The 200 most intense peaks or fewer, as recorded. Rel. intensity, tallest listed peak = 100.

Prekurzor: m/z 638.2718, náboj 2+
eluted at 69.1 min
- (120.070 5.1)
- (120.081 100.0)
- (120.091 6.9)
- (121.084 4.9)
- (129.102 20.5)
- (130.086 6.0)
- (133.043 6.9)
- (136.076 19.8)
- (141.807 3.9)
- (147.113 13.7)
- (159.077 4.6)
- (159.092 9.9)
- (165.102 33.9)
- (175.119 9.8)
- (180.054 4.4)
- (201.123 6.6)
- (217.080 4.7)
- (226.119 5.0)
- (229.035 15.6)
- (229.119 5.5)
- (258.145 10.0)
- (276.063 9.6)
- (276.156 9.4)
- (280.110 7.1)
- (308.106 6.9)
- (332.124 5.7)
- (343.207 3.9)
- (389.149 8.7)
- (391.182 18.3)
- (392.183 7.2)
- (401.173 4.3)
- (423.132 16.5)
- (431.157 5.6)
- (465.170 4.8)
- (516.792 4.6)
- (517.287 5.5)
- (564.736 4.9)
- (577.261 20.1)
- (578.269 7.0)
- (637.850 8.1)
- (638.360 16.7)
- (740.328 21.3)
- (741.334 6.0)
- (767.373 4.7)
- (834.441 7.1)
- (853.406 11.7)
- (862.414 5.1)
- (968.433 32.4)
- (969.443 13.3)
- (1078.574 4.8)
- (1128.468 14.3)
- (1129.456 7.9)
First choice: FC[Carbamidomethyl]DLYWDEK (99%)
PTMs: carbamidomethylation on C2
Elemental formula: C59H78N12O18S
Theoretical neutral mass: 1274.5278 Da
Bonds covered: 8 of 8
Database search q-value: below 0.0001
From protein: Kinase non-catalytic C-lobe domain-containing protein 1 (KNDC1, Q76NI1)
Residues: 942-950
Measured neutral mass: 1274.529 Da
Order not fixed by the main ion series: none
Assigned peaks:
imm(F) 120.08
imm(F) 13C 121.08
y_1-18 129.10
y_1-17 130.09
imm(C(cam)) 133.04
imm(Y) 136.08
y_1 147.11
imm(W) 159.09
internal DL-28 201.12
internal DL 229.12
y_2-18 258.15
internal C[Carbamidomethyl]D 276.06
y_2 276.16
a_2 280.11
b_2 308.11
internal C[Carbamidomethyl]DL 389.15
y_3 391.18
internal DLY 392.18
b_3 423.13
internal WDE 431.16
y_8^2 564.74
y_4 577.26
y_4 13C 578.27
y_5 740.33
y_5 13C 741.33
y_6 853.41
y_7 968.43
y_7 13C 969.44
y_8 1128.47

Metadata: In terms of species, the sample is from Homo sapiens. Experimental condition: material: frontal cortex; clinical group: Alzheimer's disease. Digestion: trypsin. Spectra were acquired by HCD fragmentation; the instrument was Orbitrap Eclipse.